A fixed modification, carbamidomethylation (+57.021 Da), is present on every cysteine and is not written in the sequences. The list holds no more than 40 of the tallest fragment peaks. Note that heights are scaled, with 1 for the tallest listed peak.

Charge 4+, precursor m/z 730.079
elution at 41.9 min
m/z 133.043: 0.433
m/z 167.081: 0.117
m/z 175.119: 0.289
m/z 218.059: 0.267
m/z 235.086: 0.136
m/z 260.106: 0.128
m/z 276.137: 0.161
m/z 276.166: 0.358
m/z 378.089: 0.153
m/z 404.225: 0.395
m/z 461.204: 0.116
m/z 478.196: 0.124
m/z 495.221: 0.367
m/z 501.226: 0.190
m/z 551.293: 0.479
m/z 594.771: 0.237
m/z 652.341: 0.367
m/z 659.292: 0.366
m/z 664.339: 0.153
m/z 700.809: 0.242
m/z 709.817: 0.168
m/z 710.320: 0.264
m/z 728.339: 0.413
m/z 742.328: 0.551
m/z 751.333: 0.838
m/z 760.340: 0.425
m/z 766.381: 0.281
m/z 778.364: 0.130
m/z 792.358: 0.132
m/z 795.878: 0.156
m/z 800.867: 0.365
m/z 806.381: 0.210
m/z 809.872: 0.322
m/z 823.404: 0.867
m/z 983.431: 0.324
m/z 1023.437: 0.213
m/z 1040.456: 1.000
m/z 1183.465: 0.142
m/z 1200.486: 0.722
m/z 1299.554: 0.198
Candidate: M[+15.9949]KSDIHPAYEETTVVCGCGNTFQTR [high, 99%]
Elemental formula: C121H189N35O43S3; Intensity explained: 86%; Cleavages seen: 18 of 24; Protein's organism: Mycobacterium tuberculosis; Order not shown by the fragments: M1-K2, S3-D4, I5-H6, P7-E10
Fragment ions: 1040.456 is y9+, 823.404 is y7+, 751.333 is b13-H2O++, 1200.486 is y10+, 551.293 is y4+, 133.043 is imm. C(cam), 760.340 is b13++, 728.339 is b6+, 404.225 is y3+, 652.341 is y5+, 659.292 is b11++, 800.867 is y14++, 276.166 is y2+, 983.431 is y8+, 809.872 is b14++, 175.119 is y1+, 766.381 is y6+, 218.059 is internal CG, 710.320 is b12++ isotope, 700.809 is b12-H2O++, 594.771 is b10++, 1023.437 is y9-NH3+, 806.381 is y7-NH3+, 1299.554 is y11+, 709.817 is b12++, 276.137 is b2+, 664.339 is b6-CH4SO+, 378.089 is internal CGC, 1183.465 is y10-NH3+, 260.106 is internal VC, 478.196 is b4+, 461.204 is internal PAYE

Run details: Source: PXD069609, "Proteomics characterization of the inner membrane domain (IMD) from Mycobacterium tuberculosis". The sample was sourced from Mycobacterium tuberculosis TBR27. Conditions of this sample: material: inner membrane domain fraction; medium: Middlebrook 7H9 with OADC. The protein sample was treated with trypsin for digestion. The peptides were measured on Q Exactive.